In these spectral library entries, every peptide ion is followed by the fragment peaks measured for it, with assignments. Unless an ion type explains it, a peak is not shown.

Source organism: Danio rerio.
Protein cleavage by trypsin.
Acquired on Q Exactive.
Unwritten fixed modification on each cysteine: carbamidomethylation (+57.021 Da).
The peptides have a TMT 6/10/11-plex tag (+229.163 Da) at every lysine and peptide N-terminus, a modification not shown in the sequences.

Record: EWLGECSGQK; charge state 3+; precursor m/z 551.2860
BEGIN PEAKS
1) 101.072; 9.4% (immonium Q)
2) 102.056; 12.3% (immonium E)
3) 133.043; 39.3% (immonium C(cam))
4) 186.087; 9.7% (int. GQ)
5) 187.072; 12.5% (int. GE)
6) 230.171; 94.0% (cleaved tag)
7) 359.213; 71.5% (b1+)
8) 376.276; 100.0% (y1+)
9) 504.336; 15.1% (y2+)
10) 517.299; 17.2% (a2+)
11) 545.293; 86.0% (b2+)
12) 561.359; 45.7% (y3+)
13) 630.380; 17.2% (a3+)
14) 658.378; 45.7% (b3+)
15) 715.399; 65.2% (b4+)
16) 816.447; 13.0% (a5+)
17) 844.439; 16.6% (b5+)
END PEAKS
P(correct): 0.99